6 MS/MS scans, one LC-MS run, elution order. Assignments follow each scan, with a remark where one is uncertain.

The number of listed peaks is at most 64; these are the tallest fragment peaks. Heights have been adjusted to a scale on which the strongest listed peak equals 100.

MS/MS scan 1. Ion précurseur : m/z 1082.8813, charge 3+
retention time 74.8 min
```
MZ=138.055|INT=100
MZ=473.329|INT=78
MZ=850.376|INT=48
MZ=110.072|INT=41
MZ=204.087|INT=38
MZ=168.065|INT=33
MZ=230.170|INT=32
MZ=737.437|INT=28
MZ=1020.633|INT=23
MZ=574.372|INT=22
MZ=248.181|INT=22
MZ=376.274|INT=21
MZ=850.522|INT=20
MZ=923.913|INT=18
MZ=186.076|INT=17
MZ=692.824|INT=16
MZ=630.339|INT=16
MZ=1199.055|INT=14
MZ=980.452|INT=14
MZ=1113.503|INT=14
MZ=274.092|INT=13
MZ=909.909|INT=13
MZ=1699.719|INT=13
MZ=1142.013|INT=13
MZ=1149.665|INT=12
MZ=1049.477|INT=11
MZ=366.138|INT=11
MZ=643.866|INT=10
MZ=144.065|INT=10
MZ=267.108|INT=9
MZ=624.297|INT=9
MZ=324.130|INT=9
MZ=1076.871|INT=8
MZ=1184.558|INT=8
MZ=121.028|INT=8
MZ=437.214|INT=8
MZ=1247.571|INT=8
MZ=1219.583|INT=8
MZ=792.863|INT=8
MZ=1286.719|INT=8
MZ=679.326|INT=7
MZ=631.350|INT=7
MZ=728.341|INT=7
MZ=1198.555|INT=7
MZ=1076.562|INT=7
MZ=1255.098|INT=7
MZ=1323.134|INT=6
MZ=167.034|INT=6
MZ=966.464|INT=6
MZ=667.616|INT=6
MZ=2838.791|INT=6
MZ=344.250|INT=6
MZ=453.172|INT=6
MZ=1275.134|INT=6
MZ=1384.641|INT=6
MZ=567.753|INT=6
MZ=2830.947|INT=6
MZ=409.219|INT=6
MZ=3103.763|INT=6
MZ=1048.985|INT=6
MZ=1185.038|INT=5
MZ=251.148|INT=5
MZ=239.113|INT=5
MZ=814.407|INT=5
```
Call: [TMT6plex]-REDSEQC[Carbamidomethyl]IHAEDFIHEGIIYTPK[TMT6plex] selected as M+1
Match probability: 99%
Explained peaks:
```
MZ=138.055|INT=100 "unknown"
MZ=473.329|INT=78 "y(2)"
MZ=850.376|INT=48 "b(12)^2"
MZ=110.072|INT=41 "imm H"
MZ=204.087|INT=38 "unknown"
MZ=168.065|INT=33 "unknown"
MZ=230.170|INT=32 "cleaved tag"
MZ=737.437|INT=28 "y(4)"
MZ=1020.633|INT=23 "y(7)"
MZ=574.372|INT=22 "y(3)"
MZ=248.181|INT=22 "unknown"
MZ=376.274|INT=21 "y(1)"
MZ=850.522|INT=20 "y(5)"
MZ=923.913|INT=18 "b(13)^2"
MZ=186.076|INT=17 "unknown"
MZ=692.824|INT=16 "b(9)^2"
MZ=630.339|INT=16 "b(3)"
MZ=1199.055|INT=14 "b(18)^2 M+1"
MZ=980.452|INT=14 "b(14)^2"
MZ=1113.503|INT=14 "b(16)^2"
MZ=274.092|INT=13 "unknown"
MZ=909.909|INT=13 "unknown"
MZ=1699.719|INT=13 "unknown"
MZ=1142.013|INT=13 "b(17)^2"
MZ=1149.665|INT=12 "y(8)"
MZ=1049.477|INT=11 "unknown"
MZ=366.138|INT=11 "unknown"
MZ=643.866|INT=10 "y(9)^2"
MZ=144.065|INT=10 "unknown"
MZ=267.108|INT=9 "int. HE"
MZ=624.297|INT=9 "b(8)^2"
MZ=324.130|INT=9 "int. HEG"
MZ=1076.871|INT=8 "prec-NH3^3"
MZ=1184.558|INT=8 "unknown"
MZ=121.028|INT=8 "unknown"
MZ=437.214|INT=8 "int. IHEG"
MZ=1247.571|INT=8 "unknown"
MZ=1219.583|INT=8 "unknown"
MZ=792.863|INT=8 "b(11)^2"
MZ=1286.719|INT=8 "y(9)"
MZ=679.326|INT=7 "unknown"
MZ=631.350|INT=7 "unknown"
MZ=728.341|INT=7 "b(10)^2"
MZ=1198.555|INT=7 "b(18)^2"
MZ=1076.562|INT=7 "unknown"
MZ=1255.098|INT=7 "b(19)^2"
MZ=1323.134|INT=6 "unknown"
MZ=167.034|INT=6 "unknown"
MZ=966.464|INT=6 "unknown"
MZ=667.616|INT=6 "unknown"
MZ=2838.791|INT=6 "unknown"
MZ=344.250|INT=6 "unknown"
MZ=453.172|INT=6 "int. HAED"
MZ=1275.134|INT=6 "unknown"
MZ=1384.641|INT=6 "b(9)"
MZ=567.753|INT=6 "b(7)^2"
MZ=2830.947|INT=6 "unknown"
MZ=409.219|INT=6 "unknown"
MZ=3103.763|INT=6 "unknown"
MZ=1048.985|INT=6 "b(15)^2"
MZ=1185.038|INT=5 "unknown"
MZ=251.148|INT=5 "int. IH"
MZ=239.113|INT=5 "int. HE-CO"
MZ=814.407|INT=5 "unknown"
```

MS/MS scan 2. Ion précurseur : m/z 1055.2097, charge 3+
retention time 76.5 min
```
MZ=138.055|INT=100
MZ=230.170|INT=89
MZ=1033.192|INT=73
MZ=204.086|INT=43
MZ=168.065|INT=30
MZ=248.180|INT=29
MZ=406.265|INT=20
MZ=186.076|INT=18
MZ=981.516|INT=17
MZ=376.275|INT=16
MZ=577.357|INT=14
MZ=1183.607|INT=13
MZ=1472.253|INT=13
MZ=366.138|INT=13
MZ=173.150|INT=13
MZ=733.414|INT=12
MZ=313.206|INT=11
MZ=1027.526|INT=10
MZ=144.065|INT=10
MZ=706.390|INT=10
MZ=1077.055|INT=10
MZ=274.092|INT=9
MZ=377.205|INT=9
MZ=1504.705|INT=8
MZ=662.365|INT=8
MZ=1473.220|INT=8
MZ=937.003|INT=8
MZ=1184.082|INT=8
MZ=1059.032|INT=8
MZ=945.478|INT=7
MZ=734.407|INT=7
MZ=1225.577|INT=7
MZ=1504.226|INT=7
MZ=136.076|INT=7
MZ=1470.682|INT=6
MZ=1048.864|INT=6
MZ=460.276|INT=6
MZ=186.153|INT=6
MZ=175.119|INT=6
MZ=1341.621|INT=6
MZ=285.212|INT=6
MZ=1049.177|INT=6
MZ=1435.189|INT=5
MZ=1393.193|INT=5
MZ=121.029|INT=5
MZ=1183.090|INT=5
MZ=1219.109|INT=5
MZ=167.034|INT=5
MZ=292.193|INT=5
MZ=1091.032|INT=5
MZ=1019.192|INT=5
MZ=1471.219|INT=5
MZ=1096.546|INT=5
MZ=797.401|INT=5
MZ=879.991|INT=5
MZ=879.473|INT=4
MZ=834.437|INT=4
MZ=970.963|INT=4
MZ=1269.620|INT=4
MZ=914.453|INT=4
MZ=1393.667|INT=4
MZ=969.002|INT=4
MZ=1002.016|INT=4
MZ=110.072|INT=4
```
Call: [TMT6plex]-M[Oxidation]FTTAPDLVNK[TMT6plex]EDEDFQESNK[TMT6plex] selected as M+2
Match probability: 99%
Explained peaks:
```
MZ=138.055|INT=100 "unknown"
MZ=230.170|INT=89 "cleaved tag"
MZ=1033.192|INT=73 "prec-CH4SO^3"
MZ=204.086|INT=43 "unknown"
MZ=168.065|INT=30 "unknown"
MZ=248.180|INT=29 "unknown"
MZ=406.265|INT=20 "unknown"
MZ=186.076|INT=18 "unknown"
MZ=981.516|INT=17 "y(6)"
MZ=376.275|INT=16 "y(1)"
MZ=577.357|INT=14 "y(3)"
MZ=1183.607|INT=13 "unknown"
MZ=1472.253|INT=13 "unknown"
MZ=366.138|INT=13 "unknown"
MZ=173.150|INT=13 "unknown"
MZ=733.414|INT=12 "unknown"
MZ=313.206|INT=11 "unknown"
MZ=1027.526|INT=10 "unknown"
MZ=144.065|INT=10 "unknown"
MZ=706.390|INT=10 "y(4)"
MZ=1077.055|INT=10 "y(14)^2"
MZ=274.092|INT=9 "unknown"
MZ=377.205|INT=9 "b(1)"
MZ=1504.705|INT=8 "unknown"
MZ=662.365|INT=8 "b(4)-CH4SO"
MZ=1473.220|INT=8 "unknown"
MZ=937.003|INT=8 "unknown"
MZ=1184.082|INT=8 "unknown"
MZ=1059.032|INT=8 "unknown"
MZ=945.478|INT=7 "b(7)-CH4SO"
MZ=734.407|INT=7 "unknown"
MZ=1225.577|INT=7 "y(8)"
MZ=1504.226|INT=7 "unknown"
MZ=136.076|INT=7 "unknown"
MZ=1470.682|INT=6 "unknown"
MZ=1048.864|INT=6 "prec-NH3^3"
MZ=460.276|INT=6 "b(2)-CH4SO"
MZ=186.153|INT=6 "unknown"
MZ=175.119|INT=6 "unknown"
MZ=1341.621|INT=6 "unknown"
MZ=285.212|INT=6 "unknown"
MZ=1049.177|INT=6 "unknown"
MZ=1435.189|INT=5 "unknown"
MZ=1393.193|INT=5 "y(20)^2"
MZ=121.029|INT=5 "unknown"
MZ=1183.090|INT=5 "y(16)^2"
MZ=1219.109|INT=5 "unknown"
MZ=167.034|INT=5 "unknown"
MZ=292.193|INT=5 "unknown"
MZ=1091.032|INT=5 "b(15)^2"
MZ=1019.192|INT=5 "unknown"
MZ=1471.219|INT=5 "unknown"
MZ=1096.546|INT=5 "y(7)"
MZ=797.401|INT=5 "b(5)"
MZ=879.991|INT=5 "unknown"
MZ=879.473|INT=4 "unknown"
MZ=834.437|INT=4 "y(5)"
MZ=970.963|INT=4 "unknown"
MZ=1269.620|INT=4 "unknown"
MZ=914.453|INT=4 "unknown"
MZ=1393.667|INT=4 "b(20)^2"
MZ=969.002|INT=4 "b(13)^2"
MZ=1002.016|INT=4 "unknown"
MZ=110.072|INT=4 "unknown"
```

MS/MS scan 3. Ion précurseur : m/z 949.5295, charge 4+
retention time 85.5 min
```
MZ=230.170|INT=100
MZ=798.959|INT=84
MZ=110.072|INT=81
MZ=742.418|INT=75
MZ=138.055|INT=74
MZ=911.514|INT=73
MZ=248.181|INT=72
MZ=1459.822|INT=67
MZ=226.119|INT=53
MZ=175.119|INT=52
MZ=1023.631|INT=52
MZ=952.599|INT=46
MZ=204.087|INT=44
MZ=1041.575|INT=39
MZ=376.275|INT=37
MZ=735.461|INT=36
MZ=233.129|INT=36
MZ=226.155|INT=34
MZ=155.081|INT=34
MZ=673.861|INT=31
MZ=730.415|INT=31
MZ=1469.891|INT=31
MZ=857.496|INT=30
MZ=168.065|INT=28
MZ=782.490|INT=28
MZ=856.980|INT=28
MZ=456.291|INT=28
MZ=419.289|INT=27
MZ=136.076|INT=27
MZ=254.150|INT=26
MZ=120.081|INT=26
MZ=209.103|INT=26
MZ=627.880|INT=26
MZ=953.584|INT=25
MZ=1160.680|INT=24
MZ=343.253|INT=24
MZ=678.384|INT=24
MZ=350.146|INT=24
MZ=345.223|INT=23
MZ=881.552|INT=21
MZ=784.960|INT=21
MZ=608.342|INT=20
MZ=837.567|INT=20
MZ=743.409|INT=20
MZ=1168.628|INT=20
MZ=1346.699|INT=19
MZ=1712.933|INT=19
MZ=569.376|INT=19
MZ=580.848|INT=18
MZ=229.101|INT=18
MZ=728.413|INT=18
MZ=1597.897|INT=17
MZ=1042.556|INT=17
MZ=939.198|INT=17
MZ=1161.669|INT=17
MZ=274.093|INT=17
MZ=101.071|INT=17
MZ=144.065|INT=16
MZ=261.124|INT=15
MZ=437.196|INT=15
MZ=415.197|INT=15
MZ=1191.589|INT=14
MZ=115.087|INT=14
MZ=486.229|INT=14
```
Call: [TMT6plex]-IHK[TMT6plex]PNFC[Carbamidomethyl]QLPQPYPGVPMAHAAVNVLPLAR selected as M+1
Match probability: 99%
Explained peaks:
```
MZ=230.170|INT=100 "cleaved tag"
MZ=798.959|INT=84 "b(9)^2"
MZ=110.072|INT=81 "imm H"
MZ=742.418|INT=75 "b(8)^2"
MZ=138.055|INT=74 "unknown"
MZ=911.514|INT=73 "b(11)^2"
MZ=248.181|INT=72 "unknown"
MZ=1459.822|INT=67 "y(14)"
MZ=226.119|INT=53 "int. PQ"
MZ=175.119|INT=52 "y(1)"
MZ=1023.631|INT=52 "y(10)"
MZ=952.599|INT=46 "y(9)"
MZ=204.087|INT=44 "unknown"
MZ=1041.575|INT=39 "b(13)^2"
MZ=376.275|INT=37 "unknown"
MZ=735.461|INT=36 "unknown"
MZ=233.129|INT=36 "int. PY-CO"
MZ=226.155|INT=34 "unknown"
MZ=155.081|INT=34 "int. PG"
MZ=673.861|INT=31 "unknown"
MZ=730.415|INT=31 "y(14)^2"
MZ=1469.891|INT=31 "unknown"
MZ=857.496|INT=30 "unknown"
MZ=168.065|INT=28 "unknown"
MZ=782.490|INT=28 "y(7)"
MZ=856.980|INT=28 "y(17)^2"
MZ=456.291|INT=28 "y(4)"
MZ=419.289|INT=27 "b(3)^2"
MZ=136.076|INT=27 "imm Y"
MZ=254.150|INT=26 "int. PGV"
MZ=120.081|INT=26 "imm F"
MZ=209.103|INT=26 "int. AH"
MZ=627.880|INT=26 "unknown"
MZ=953.584|INT=25 "unknown"
MZ=1160.680|INT=24 "y(11)"
MZ=343.253|INT=24 "b(1)"
MZ=678.384|INT=24 "b(7)^2"
MZ=350.146|INT=24 "unknown"
MZ=345.223|INT=23 "unknown"
MZ=881.552|INT=21 "y(8)"
MZ=784.960|INT=21 "unknown"
MZ=608.342|INT=20 "unknown"
MZ=837.567|INT=20 "b(3)"
MZ=743.409|INT=20 "unknown"
MZ=1168.628|INT=20 "unknown"
MZ=1346.699|INT=19 "unknown"
MZ=1712.933|INT=19 "y(17)"
MZ=569.376|INT=19 "y(5)"
MZ=580.848|INT=18 "y(11)^2"
MZ=229.101|INT=18 "int. PM"
MZ=728.413|INT=18 "unknown"
MZ=1597.897|INT=17 "unknown"
MZ=1042.556|INT=17 "y(20)-NH3^2"
MZ=939.198|INT=17 "unknown"
MZ=1161.669|INT=17 "unknown"
MZ=274.093|INT=17 "unknown"
MZ=101.071|INT=17 "imm Q"
MZ=144.065|INT=16 "unknown"
MZ=261.124|INT=15 "int. PY"
MZ=437.196|INT=15 "int. PMAH"
MZ=415.197|INT=15 "int. PYPG"
MZ=1191.589|INT=14 "unknown"
MZ=115.087|INT=14 "unknown"
MZ=486.229|INT=14 "unknown"
```

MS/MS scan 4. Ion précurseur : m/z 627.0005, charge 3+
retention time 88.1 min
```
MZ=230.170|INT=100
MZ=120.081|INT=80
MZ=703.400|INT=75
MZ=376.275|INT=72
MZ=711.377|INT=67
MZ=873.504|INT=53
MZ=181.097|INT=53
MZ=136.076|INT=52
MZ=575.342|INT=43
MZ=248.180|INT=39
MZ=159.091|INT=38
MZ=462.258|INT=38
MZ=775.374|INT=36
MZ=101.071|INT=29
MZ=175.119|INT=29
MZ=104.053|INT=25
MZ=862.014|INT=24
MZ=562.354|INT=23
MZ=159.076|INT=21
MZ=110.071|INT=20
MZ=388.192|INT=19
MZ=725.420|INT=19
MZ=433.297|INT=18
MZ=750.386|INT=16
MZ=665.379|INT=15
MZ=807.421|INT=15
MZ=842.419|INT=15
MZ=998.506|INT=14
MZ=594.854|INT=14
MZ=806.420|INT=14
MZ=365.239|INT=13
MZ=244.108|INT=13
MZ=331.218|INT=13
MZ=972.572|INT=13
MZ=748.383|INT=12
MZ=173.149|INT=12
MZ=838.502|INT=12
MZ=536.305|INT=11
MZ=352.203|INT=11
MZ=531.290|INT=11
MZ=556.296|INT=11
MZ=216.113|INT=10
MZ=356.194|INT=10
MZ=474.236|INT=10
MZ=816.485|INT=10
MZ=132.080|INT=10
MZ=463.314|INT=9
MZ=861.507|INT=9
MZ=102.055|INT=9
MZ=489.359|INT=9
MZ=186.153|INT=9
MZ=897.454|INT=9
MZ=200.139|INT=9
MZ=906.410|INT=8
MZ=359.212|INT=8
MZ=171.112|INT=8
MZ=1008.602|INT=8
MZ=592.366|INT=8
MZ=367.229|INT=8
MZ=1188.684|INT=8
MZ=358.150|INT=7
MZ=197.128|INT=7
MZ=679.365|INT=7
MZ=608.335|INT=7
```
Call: [TMT6plex]-TMLQIGVMPM[Oxidation]LNER selected as M+1
Match probability: 90%
Also possible: [TMT6plex]-TMLQIGVMP[Oxidation]MLNER selected as M+1, probability 5%
The fragments leave the site open.
Explained peaks under the best match:
```
MZ=230.170|INT=100 "cleaved tag"
MZ=120.081|INT=80 "unknown"
MZ=703.400|INT=75 "b(4)"
MZ=376.275|INT=72 "unknown"
MZ=711.377|INT=67 "y(6)-CH4SO"
MZ=873.504|INT=53 "b(6)"
MZ=181.097|INT=53 "unknown"
MZ=136.076|INT=52 "unknown"
MZ=575.342|INT=43 "b(3)"
MZ=248.180|INT=39 "unknown"
MZ=159.091|INT=38 "unknown"
MZ=462.258|INT=38 "b(2)"
MZ=775.374|INT=36 "y(6)"
MZ=101.071|INT=29 "imm Q"
MZ=175.119|INT=29 "y(1)"
MZ=104.053|INT=25 "imm M"
MZ=862.014|INT=24 "unknown"
MZ=562.354|INT=23 "unknown"
MZ=159.076|INT=21 "unknown"
MZ=110.071|INT=20 "unknown"
MZ=388.192|INT=19 "y(6)^2"
MZ=725.420|INT=19 "unknown"
MZ=433.297|INT=18 "unknown"
MZ=750.386|INT=16 "unknown"
MZ=665.379|INT=15 "unknown"
MZ=807.421|INT=15 "unknown"
MZ=842.419|INT=15 "y(7)-CH4SO"
MZ=998.506|INT=14 "y(9)-CH4SO"
MZ=594.854|INT=14 "unknown"
MZ=806.420|INT=14 "unknown"
MZ=365.239|INT=13 "unknown"
MZ=244.108|INT=13 "unknown"
MZ=331.218|INT=13 "b(1)"
MZ=972.572|INT=13 "b(7)"
MZ=748.383|INT=12 "unknown"
MZ=173.149|INT=12 "unknown"
MZ=838.502|INT=12 "unknown"
MZ=536.305|INT=11 "unknown"
MZ=352.203|INT=11 "unknown"
MZ=531.290|INT=11 "y(4)"
MZ=556.296|INT=11 "unknown"
MZ=216.113|INT=10 "unknown"
MZ=356.194|INT=10 "y(6)-CH4SO^2"
MZ=474.236|INT=10 "unknown"
MZ=816.485|INT=10 "b(5)"
MZ=132.080|INT=10 "unknown"
MZ=463.314|INT=9 "unknown"
MZ=861.507|INT=9 "unknown"
MZ=102.055|INT=9 "imm E"
MZ=489.359|INT=9 "unknown"
MZ=186.153|INT=9 "unknown"
MZ=897.454|INT=9 "unknown"
MZ=200.139|INT=9 "unknown"
MZ=906.410|INT=8 "y(7)"
MZ=359.212|INT=8 "unknown"
MZ=171.112|INT=8 "unknown"
MZ=1008.602|INT=8 "unknown"
MZ=592.366|INT=8 "unknown"
MZ=367.229|INT=8 "unknown"
MZ=1188.684|INT=8 "unknown"
MZ=358.150|INT=7 "unknown"
MZ=197.128|INT=7 "unknown"
MZ=679.365|INT=7 "unknown"
MZ=608.335|INT=7 "unknown"
```

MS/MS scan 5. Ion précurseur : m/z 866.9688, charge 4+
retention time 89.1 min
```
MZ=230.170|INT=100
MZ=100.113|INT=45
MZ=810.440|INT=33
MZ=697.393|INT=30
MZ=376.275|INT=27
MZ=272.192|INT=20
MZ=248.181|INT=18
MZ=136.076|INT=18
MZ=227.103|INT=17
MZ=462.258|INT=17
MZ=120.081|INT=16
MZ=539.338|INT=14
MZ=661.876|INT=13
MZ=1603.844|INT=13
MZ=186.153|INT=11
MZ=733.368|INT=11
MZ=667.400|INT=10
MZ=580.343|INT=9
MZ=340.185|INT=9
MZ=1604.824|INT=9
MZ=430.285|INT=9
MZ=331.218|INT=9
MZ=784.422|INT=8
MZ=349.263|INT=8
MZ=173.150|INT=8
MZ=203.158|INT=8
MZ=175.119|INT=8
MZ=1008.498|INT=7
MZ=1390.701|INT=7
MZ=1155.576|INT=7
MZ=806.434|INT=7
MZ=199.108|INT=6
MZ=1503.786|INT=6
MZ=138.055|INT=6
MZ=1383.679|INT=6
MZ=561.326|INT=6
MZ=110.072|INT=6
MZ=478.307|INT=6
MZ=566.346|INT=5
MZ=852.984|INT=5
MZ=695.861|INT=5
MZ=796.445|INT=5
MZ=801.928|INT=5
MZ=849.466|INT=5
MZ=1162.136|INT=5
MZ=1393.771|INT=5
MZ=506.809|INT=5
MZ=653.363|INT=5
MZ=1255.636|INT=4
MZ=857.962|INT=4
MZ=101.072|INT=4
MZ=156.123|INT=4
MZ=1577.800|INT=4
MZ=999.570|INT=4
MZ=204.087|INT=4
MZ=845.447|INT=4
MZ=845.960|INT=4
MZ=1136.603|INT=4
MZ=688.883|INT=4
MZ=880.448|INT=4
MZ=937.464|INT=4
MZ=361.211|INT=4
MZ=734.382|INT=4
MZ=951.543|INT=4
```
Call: [TMT6plex]-MTPPQLDEDGSYFLYSK[TMT6plex]LSVDK[TMT6plex]SR selected as M+1
Match probability: 60%
Explained peaks:
```
MZ=230.170|INT=100 "cleaved tag"
MZ=100.113|INT=45 "unknown"
MZ=810.440|INT=33 "unknown"
MZ=697.393|INT=30 "unknown"
MZ=376.275|INT=27 "unknown"
MZ=272.192|INT=20 "unknown"
MZ=248.181|INT=18 "unknown"
MZ=136.076|INT=18 "imm Y"
MZ=227.103|INT=17 "unknown"
MZ=462.258|INT=17 "b(2)"
MZ=120.081|INT=16 "imm F"
MZ=539.338|INT=14 "unknown"
MZ=661.876|INT=13 "unknown"
MZ=1603.844|INT=13 "unknown"
MZ=186.153|INT=11 "unknown"
MZ=733.368|INT=11 "unknown"
MZ=667.400|INT=10 "unknown"
MZ=580.343|INT=9 "unknown"
MZ=340.185|INT=9 "unknown"
MZ=1604.824|INT=9 "unknown"
MZ=430.285|INT=9 "unknown"
MZ=331.218|INT=9 "unknown"
MZ=784.422|INT=8 "b(5)"
MZ=349.263|INT=8 "unknown"
MZ=173.150|INT=8 "unknown"
MZ=203.158|INT=8 "unknown"
MZ=175.119|INT=8 "y(1)"
MZ=1008.498|INT=7 "unknown"
MZ=1390.701|INT=7 "unknown"
MZ=1155.576|INT=7 "unknown"
MZ=806.434|INT=7 "unknown"
MZ=199.108|INT=6 "unknown"
MZ=1503.786|INT=6 "unknown"
MZ=138.055|INT=6 "unknown"
MZ=1383.679|INT=6 "unknown"
MZ=561.326|INT=6 "unknown"
MZ=110.072|INT=6 "unknown"
MZ=478.307|INT=6 "unknown"
MZ=566.346|INT=5 "unknown"
MZ=852.984|INT=5 "unknown"
MZ=695.861|INT=5 "unknown"
MZ=796.445|INT=5 "unknown"
MZ=801.928|INT=5 "unknown"
MZ=849.466|INT=5 "unknown"
MZ=1162.136|INT=5 "y(16)^2"
MZ=1393.771|INT=5 "unknown"
MZ=506.809|INT=5 "unknown"
MZ=653.363|INT=5 "unknown"
MZ=1255.636|INT=4 "unknown"
MZ=857.962|INT=4 "unknown"
MZ=101.072|INT=4 "imm Q"
MZ=156.123|INT=4 "unknown"
MZ=1577.800|INT=4 "unknown"
MZ=999.570|INT=4 "unknown"
MZ=204.087|INT=4 "unknown"
MZ=845.447|INT=4 "unknown"
MZ=845.960|INT=4 "unknown"
MZ=1136.603|INT=4 "unknown"
MZ=688.883|INT=4 "unknown"
MZ=880.448|INT=4 "unknown"
MZ=937.464|INT=4 "unknown"
MZ=361.211|INT=4 "b(1)"
MZ=734.382|INT=4 "unknown"
MZ=951.543|INT=4 "unknown"
```

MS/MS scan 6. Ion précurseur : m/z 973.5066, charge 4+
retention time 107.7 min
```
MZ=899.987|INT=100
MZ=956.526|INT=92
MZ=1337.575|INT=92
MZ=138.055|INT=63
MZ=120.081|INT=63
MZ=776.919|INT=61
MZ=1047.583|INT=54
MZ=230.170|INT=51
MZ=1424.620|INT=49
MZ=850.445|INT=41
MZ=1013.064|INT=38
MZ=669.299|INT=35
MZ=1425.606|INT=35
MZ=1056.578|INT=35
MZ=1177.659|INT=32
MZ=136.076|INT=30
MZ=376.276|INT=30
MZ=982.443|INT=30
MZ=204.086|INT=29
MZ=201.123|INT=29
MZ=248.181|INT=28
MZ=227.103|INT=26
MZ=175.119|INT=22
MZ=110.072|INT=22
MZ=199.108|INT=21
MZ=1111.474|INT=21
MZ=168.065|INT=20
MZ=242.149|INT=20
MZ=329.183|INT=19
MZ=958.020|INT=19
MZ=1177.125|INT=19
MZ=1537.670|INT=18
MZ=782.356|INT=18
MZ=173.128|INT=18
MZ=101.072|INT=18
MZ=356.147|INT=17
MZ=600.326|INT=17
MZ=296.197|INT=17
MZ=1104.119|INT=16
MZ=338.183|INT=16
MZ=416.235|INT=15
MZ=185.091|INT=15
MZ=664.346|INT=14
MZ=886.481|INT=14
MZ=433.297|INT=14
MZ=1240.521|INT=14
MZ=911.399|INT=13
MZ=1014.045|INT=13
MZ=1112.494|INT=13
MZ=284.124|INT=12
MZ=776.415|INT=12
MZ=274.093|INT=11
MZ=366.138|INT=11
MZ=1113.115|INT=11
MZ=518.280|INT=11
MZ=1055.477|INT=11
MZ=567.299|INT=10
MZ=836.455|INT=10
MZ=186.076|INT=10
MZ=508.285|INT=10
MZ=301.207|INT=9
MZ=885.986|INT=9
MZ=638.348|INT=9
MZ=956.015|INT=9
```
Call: [TMT6plex]-ADFTLSSEK[TMT6plex]DFVLLSLQISPEEAENC[Carbamidomethyl]GLYR selected as M+1
Match probability: 98%
Explained peaks:
```
MZ=899.987|INT=100 "b(12)^2"
MZ=956.526|INT=92 "b(13)^2"
MZ=1337.575|INT=92 "y(11)"
MZ=138.055|INT=63 "unknown"
MZ=120.081|INT=63 "imm F"
MZ=776.919|INT=61 "b(10)^2"
MZ=1047.583|INT=54 "b(15)-H2O^2"
MZ=230.170|INT=51 "cleaved tag"
MZ=1424.620|INT=49 "y(12)"
MZ=850.445|INT=41 "b(11)^2"
MZ=1013.064|INT=38 "b(14)^2"
MZ=669.299|INT=35 "y(11)^2"
MZ=1425.606|INT=35 "unknown"
MZ=1056.578|INT=35 "b(15)^2"
MZ=1177.659|INT=32 "unknown"
MZ=136.076|INT=30 "imm Y"
MZ=376.276|INT=30 "unknown"
MZ=982.443|INT=30 "y(8)"
MZ=204.086|INT=29 "unknown"
MZ=201.123|INT=29 "int. LS"
MZ=248.181|INT=28 "unknown"
MZ=227.103|INT=26 "int. PE"
MZ=175.119|INT=22 "y(1)"
MZ=110.072|INT=22 "unknown"
MZ=199.108|INT=21 "int. PE-CO"
MZ=1111.474|INT=21 "y(9)"
MZ=168.065|INT=20 "unknown"
MZ=242.149|INT=20 "int. LQ"
MZ=329.183|INT=19 "int. SLQ"
MZ=958.020|INT=19 "unknown"
MZ=1177.125|INT=19 "unknown"
MZ=1537.670|INT=18 "y(13)"
MZ=782.356|INT=18 "y(6)"
MZ=173.128|INT=18 "int. LS-CO"
MZ=101.072|INT=18 "imm Q"
MZ=356.147|INT=17 "unknown"
MZ=600.326|INT=17 "unknown"
MZ=296.197|INT=17 "unknown"
MZ=1104.119|INT=16 "b(16)-H2O^2"
MZ=338.183|INT=16 "y(2)"
MZ=416.235|INT=15 "b(2)"
MZ=185.091|INT=15 "int. SP"
MZ=664.346|INT=14 "b(4)"
MZ=886.481|INT=14 "unknown"
MZ=433.297|INT=14 "unknown"
MZ=1240.521|INT=14 "y(10)"
MZ=911.399|INT=13 "y(7)"
MZ=1014.045|INT=13 "unknown"
MZ=1112.494|INT=13 "unknown"
MZ=284.124|INT=12 "unknown"
MZ=776.415|INT=12 "unknown"
MZ=274.093|INT=11 "unknown"
MZ=366.138|INT=11 "unknown"
MZ=1113.115|INT=11 "b(16)^2"
MZ=518.280|INT=11 "unknown"
MZ=1055.477|INT=11 "unknown"
MZ=567.299|INT=10 "unknown"
MZ=836.455|INT=10 "unknown"
MZ=186.076|INT=10 "unknown"
MZ=508.285|INT=10 "y(4)"
MZ=301.207|INT=9 "b(1)"
MZ=885.986|INT=9 "unknown"
MZ=638.348|INT=9 "unknown"
MZ=956.015|INT=9 "unknown"
```

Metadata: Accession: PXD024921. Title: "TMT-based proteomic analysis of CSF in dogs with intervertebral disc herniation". Origin (species): Canis lupus familiaris. The digestion used trypsin. For these measurements the instrument was Q Exactive Plus.